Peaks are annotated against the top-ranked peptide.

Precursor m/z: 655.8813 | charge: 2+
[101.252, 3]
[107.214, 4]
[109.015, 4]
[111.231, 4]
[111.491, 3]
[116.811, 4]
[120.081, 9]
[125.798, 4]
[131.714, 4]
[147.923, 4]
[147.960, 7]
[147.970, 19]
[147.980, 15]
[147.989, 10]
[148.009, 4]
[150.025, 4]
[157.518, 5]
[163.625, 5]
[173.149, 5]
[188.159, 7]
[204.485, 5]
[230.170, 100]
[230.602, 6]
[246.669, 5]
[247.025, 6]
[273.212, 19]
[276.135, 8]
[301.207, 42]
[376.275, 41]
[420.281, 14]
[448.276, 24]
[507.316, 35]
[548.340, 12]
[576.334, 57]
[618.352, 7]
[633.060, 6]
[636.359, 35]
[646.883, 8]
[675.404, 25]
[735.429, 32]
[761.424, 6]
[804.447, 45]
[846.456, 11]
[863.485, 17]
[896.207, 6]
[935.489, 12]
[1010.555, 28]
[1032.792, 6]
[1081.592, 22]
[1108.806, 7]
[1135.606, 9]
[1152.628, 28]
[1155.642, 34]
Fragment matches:
Imm-F 120.081
tag ion 230.170
a1 273.212
int(FQ) 276.135
b1 301.207
y1 376.275
a2 420.281
b2 448.276
y2 507.316
a3 548.340
b3 576.334
y3-18 618.352
y3 636.359
b4 675.404
y4 735.429
b5 804.447
y5-17 846.456
y5 863.485
b6 935.489
y6 1010.555
Assignment: (+229.16)-AFQVEMK(+229.16)
Assignment confidence: very high
Other candidates: -
Mods: a TMT 6/10/11-plex tag on the N-terminus and a TMT 6/10/11-plex tag on K7
Elemental formula: C54[13C]8H101N11[15N]2O15S
Calculated mass: 1309.7470 Da
Matched intensity: 68%
Backbone bonds with an ion: 6 of 6
Protein: Laminin subunit gamma-2 (LAMC2, A0A8C0M822)
Protein positions: 870-876
Organism: Canis lupus
Measured neutral mass: 1309.748 Da
Order taken from the database: none

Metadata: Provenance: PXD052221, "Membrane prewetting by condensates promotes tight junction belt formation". The sample was sourced from Canis lupus familiaris. Sample conditions: strain: MDCK-II. Protein digestion was performed with trypsin. The experiment used Orbitrap Fusion Lumos as its mass spectrometer.